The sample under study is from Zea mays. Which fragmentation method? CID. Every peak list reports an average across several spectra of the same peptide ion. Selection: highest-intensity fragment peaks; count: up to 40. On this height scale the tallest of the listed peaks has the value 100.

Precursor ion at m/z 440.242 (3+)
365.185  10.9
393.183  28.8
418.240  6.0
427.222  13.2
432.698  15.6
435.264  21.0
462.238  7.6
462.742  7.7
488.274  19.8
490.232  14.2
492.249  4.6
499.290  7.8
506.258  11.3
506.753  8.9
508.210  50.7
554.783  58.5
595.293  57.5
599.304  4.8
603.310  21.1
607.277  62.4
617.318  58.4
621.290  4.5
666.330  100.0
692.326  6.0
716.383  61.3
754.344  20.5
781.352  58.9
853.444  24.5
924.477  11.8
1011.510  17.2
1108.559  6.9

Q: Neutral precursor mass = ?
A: By the relation M = (m/z − 1.00728) × 3, M is 1317.704 Da.

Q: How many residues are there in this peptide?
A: A total of 12 residues.

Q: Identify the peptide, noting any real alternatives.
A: IPPSAHVEALER (0.99)

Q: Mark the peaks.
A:
393.183 → internal-PSAH
427.222 → y7++
462.742 → y8++
488.274 → y4
490.232 → internal-PPSAH
492.249 → internal-PSAHV
506.258 → y9++
506.753 → y9++ isotope
554.783 → y10++
599.304 → y5-H2O
603.310 → b6
617.318 → y5
621.290 → internal-PSAHVE
716.383 → y6
853.444 → y7
924.477 → y8
1011.510 → y9
1108.559 → y10